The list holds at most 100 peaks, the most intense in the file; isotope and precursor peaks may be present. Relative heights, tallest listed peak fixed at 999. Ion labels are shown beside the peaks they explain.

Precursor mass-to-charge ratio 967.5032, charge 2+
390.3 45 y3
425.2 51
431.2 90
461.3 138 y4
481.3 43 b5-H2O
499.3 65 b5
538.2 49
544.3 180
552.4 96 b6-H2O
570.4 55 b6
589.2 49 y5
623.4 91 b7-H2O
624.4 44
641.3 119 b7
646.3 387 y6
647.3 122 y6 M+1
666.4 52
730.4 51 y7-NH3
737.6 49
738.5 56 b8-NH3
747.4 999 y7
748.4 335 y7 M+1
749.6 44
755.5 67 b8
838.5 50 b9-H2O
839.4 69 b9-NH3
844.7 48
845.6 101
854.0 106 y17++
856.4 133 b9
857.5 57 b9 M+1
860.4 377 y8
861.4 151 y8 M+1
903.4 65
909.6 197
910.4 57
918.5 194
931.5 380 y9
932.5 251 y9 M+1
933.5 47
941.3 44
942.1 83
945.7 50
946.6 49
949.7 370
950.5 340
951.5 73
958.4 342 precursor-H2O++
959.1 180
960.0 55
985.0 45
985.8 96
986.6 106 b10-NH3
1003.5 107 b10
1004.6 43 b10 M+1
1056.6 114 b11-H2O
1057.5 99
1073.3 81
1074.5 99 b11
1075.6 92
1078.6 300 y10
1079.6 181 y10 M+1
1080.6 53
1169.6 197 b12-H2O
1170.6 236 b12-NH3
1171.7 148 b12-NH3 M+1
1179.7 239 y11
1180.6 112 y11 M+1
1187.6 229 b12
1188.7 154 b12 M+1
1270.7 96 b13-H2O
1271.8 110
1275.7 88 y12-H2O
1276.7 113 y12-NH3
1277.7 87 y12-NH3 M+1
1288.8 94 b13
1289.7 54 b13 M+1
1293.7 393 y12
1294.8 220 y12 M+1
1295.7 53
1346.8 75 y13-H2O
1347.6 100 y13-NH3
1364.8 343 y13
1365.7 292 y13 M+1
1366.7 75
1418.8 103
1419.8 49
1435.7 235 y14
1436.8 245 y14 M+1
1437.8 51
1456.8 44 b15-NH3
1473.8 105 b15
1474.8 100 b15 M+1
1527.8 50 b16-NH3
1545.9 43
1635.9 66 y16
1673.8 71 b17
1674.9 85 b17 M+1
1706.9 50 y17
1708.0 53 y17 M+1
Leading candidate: VQASLAANTFAITGQAENK
Confidence: 0.99
Modified residues: none
Theoretical neutral mass: 1932.9905 Da
Intensity explained: 74%

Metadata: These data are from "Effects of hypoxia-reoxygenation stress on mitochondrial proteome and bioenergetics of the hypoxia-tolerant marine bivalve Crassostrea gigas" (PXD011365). Species sampled: Magallana gigas. Protease: trypsin. Peptide fragmentation: CID. The fragment scans are low resolution (about ±0.5 m/z).